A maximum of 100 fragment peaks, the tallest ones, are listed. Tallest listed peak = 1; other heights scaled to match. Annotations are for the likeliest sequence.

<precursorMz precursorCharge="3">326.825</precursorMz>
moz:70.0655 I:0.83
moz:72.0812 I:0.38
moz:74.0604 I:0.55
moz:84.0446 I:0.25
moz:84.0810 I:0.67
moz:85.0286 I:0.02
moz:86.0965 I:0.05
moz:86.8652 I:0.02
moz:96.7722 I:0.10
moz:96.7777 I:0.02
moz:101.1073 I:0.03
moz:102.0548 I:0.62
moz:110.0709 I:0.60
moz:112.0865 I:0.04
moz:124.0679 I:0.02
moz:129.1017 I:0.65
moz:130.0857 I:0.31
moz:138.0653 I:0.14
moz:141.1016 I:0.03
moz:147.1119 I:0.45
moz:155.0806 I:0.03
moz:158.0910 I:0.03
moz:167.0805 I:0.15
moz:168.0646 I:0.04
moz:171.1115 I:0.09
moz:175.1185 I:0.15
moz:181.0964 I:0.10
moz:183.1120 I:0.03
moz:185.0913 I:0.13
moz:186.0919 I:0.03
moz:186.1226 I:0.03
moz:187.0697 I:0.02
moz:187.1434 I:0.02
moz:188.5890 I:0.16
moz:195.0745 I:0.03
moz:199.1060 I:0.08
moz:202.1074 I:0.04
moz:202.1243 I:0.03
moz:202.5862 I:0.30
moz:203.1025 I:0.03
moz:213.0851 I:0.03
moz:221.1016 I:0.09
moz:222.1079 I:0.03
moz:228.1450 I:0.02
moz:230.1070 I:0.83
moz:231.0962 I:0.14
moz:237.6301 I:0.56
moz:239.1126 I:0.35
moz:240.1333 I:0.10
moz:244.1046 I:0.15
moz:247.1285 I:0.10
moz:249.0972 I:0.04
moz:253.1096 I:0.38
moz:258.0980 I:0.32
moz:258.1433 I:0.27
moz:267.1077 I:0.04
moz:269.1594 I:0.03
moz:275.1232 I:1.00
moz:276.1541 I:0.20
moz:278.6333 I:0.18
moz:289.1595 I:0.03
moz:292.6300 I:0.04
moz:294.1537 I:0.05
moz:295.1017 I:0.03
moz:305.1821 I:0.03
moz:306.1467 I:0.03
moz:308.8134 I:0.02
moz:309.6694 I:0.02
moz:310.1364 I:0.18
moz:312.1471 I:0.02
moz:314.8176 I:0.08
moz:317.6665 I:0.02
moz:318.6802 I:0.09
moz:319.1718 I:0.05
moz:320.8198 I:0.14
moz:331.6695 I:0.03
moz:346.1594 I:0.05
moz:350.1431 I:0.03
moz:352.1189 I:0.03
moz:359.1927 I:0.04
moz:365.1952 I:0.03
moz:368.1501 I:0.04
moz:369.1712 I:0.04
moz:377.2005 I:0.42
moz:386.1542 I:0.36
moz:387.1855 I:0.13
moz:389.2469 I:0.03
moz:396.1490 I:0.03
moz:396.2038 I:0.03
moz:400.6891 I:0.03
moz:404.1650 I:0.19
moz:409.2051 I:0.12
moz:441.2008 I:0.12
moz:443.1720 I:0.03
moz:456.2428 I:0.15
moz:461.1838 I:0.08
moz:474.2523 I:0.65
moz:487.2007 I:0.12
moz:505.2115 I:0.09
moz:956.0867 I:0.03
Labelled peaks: y1 +K 147.11, y1^2 74.06, y2 +E 276.15, y3 +T 377.20, y4 +P 474.25, y4^2 237.63, b2 +HH 275.12, b2^2 138.07, b3 +E 404.17, b3^2 202.59, b4 +T 505.21, b4^2 253.11, y1-H2O 129.10, y1-NH3 130.09, y2-H2O 258.14, y3-H2O 359.19, y4-H2O 456.24, b3-H2O 386.15, b4-H2O 487.20, b4-H2O^2 244.10, b5-H2O^2 292.63, a2 247.13, precursor-H2O^3 320.82, internal TP-CO 171.11, internal TP-H2O 181.10, internal TP 199.11, internal ET-CO 203.10, internal ET-H2O 213.09, internal ET 231.10, internal HE-CO 239.11, internal HE-H2O 249.10, internal HE 267.11, immonium P 70.07, immonium E-H2O 84.04, immonium K-NH3 84.08, immonium K 101.11, immonium E 102.05, immonium H 110.07
Call: HHETPTEK
Estimated probability: 99%
Competing matches: none
Molecular formula: C41H63N13O15 | Calculated mass: 977.4567 Da | Intensity explained: 70% | Neutral mass: 977.453 Da | Order not fixed by the main ion series: none

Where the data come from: Proteins were subjected to digestion with trypsin. Run on Q Exactive, fragmented with HCD.